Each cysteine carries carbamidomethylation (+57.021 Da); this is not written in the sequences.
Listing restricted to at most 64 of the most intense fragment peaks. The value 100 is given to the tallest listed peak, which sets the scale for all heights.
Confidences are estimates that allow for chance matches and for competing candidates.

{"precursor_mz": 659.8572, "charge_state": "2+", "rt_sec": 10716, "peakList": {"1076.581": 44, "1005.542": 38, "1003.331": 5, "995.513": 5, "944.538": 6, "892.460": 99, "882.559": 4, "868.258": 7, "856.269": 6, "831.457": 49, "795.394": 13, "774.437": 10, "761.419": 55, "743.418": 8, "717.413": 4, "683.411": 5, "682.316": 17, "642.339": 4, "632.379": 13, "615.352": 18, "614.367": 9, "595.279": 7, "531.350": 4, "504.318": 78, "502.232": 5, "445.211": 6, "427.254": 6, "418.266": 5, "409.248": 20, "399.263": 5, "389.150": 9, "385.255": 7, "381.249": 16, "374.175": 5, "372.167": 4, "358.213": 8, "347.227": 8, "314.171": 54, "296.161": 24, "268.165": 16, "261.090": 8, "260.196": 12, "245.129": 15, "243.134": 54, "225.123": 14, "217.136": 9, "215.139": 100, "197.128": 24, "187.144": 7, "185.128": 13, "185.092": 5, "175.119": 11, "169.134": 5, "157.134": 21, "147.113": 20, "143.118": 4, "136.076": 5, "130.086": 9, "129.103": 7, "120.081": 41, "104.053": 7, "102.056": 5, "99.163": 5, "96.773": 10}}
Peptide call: ELALMEQPFIK (confident)
Mods: none; Elemental formula: C61H99N13O17S; Error: -0.3 ppm; Backbone bonds with an ion: 8 of 10; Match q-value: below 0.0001
Peak identities: a2 at 215.139 | y7 at 892.460 | y4 at 504.318 | y6 at 761.419 | b3 at 314.171 | b2 at 243.134 | y9 at 1076.581 | Imm-F at 120.081 | y8 at 1005.542 | b3-18 at 296.161 | internal LA-28 at 157.134 | y1 at 147.113 | b4-18 at 409.248 | y5-17 at 615.352 | internal PF at 245.129 | b2-18 at 225.123 | y5 at 632.379 | internal LA at 185.128 | y2 at 260.196 | y1-17 at 130.086 | internal MEQ at 389.150 | internal PF-28 at 217.136 | internal ME at 261.090 | internal PFI at 358.213 | Imm-M at 104.053 | y1-18 at 129.103 | b4 at 427.254 | internal ALME at 445.211 | a1 at 102.056 | internal LMEQ at 502.232 | a4 at 399.263 | internal LME at 374.175

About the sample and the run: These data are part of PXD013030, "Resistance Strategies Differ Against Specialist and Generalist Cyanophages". The digestion used trypsin. Fragmentation by HCD; spectra measured on Q Exactive.